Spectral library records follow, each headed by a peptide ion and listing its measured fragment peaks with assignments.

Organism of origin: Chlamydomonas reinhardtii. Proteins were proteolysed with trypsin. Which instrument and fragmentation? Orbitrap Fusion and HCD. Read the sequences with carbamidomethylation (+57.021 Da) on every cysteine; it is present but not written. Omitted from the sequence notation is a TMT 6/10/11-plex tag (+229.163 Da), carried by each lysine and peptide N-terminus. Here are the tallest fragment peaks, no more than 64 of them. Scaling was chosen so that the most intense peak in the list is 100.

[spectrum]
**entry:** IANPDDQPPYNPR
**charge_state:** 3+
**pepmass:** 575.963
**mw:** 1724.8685
m/z	Relative	Annotation
101.0702	3	imm(Q)
133.0597	3
136.0759	9	imm(Y)
173.4662	6
175.1190	22	y1
213.0871	11	internal-PD
230.1705	16	tag ion
255.1446	5	y2-17
272.1717	10	y2
287.1343	3
315.2587	6	a1
323.6680	9	y5^2+
327.1294	5	internal-NPD
328.1129	14	internal-PDD
329.1209	3
343.2543	15	b1
348.1993	5
362.1973	3
372.1953	27	y6^2+
375.1653	5	internal-PYN
376.2759	12
386.2133	3	y3
414.2912	19	b2
419.7121	4
431.3179	4
450.1985	3
456.1719	4	internal-PDDQ
483.3109	4
500.3371	6	a3
505.3174	5
511.7766	6
527.3287	4
528.3350	100	b3
530.3299	4
543.7765	4
549.2751	7	y4
566.2957	6
567.8036	8
586.3424	13
616.3577	3
633.3846	6
646.3318	62	y5
685.4103	16
696.3229	5
726.3608	7	y6-17
740.4161	17	b5
743.3848	95	y6
809.3757	8
848.4708	13
854.4196	17	y7-17
855.4394	42	b6
871.4453	6	y7
872.4550	6	y7 isotope
922.4636	6
946.4167	3
949.5150	4
955.5078	4	a7
969.4440	4	y8-17
977.5120	17
983.4982	20	b7
986.4787	7	y8
994.5007	29
996.5102	20
997.5128	23
Estimated confidence: almost certain, 99%

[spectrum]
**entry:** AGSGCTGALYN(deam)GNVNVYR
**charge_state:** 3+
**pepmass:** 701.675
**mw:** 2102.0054
m/z	Relative	Annotation
136.0758	32	imm(Y)
153.0654	2
173.4776	6
175.1193	11	y1
230.1129	2	internal-TGA
230.1704	5	tag ion
242.6393	4
249.1609	6
260.1587	3
279.0974	3	internal-YN(deam)
286.1574	4
321.1579	3	y2-17
327.6742	36
331.6604	3
336.6803	9
338.1828	11	y2
342.1882	2
356.1857	12
365.1911	4
373.1799	8
376.2760	2
391.7042	3
401.6897	39
410.6945	7
437.2603	4
445.2628	5	b3
446.2117	6
484.2642	3
502.2831	13	b4
519.3080	3
534.2670	3	y4-17
551.2955	17	y4
571.3056	7
634.3179	4	a5
650.3629	11	y5
662.3147	17	b5
684.4323	3
729.3683	2
735.3655	4	a6
763.3599	8	b6
764.4041	9	y6
774.3986	3
777.3695	2
792.3942	3	a7
804.3996	4	y7-17
819.3998	2
820.3835	45	b7
821.4242	75	y7
863.4260	24	a8
885.4598	3
890.4155	4
891.4206	100	b8
919.4303	7	y8-17
936.4550	77	y8
976.5162	5	a9
977.5058	3
1004.5048	31	b9
1027.5070	3
1081.5118	5
1082.5018	8	y9-17
1099.5183	79	y9
1212.6031	16	y10
1283.6333	4	y11
1340.6670	3	y12
Estimated confidence: almost certain, 99%

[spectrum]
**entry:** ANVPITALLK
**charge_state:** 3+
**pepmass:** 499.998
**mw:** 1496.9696
m/z	Relative	Annotation
145.0968	3	internal-TA-28
157.1337	3	internal-AL-28
173.0924	4	internal-TA
173.4658	2
183.1494	4	internal-PI-28
185.1279	2	internal-AL
199.1804	2
211.1440	1	internal-PI
230.1704	5	tag ion
243.6649	1
250.1913	2
257.6630	1
286.1761	1	internal-ITA
294.1813	19	internal-PIT-18
301.2071	2	b1
306.1893	19
312.1927	4	internal-PIT
359.2483	1	y1-17
362.7338	2
375.2216	2
375.2656	2
376.2345	1
376.2756	54	y1
404.2504	20
413.2554	9
415.2504	15	b2
425.7689	3
439.7691	7
486.3242	12	a3
488.3571	3
489.3601	71	y2
513.3166	4
514.3190	100	b3
602.4448	28	y3
611.3730	3	b4
673.4822	17	y4
696.4618	4	a5
724.4563	24	b5
774.5297	21	y5
781.4799	2
807.4943	14	b6-18
825.5034	9	b6
868.5465	2	a7
878.5271	3	b7-18
887.6138	2	y6
896.5416	18	b7
1009.6258	3	b8
Estimated confidence: almost certain, 99%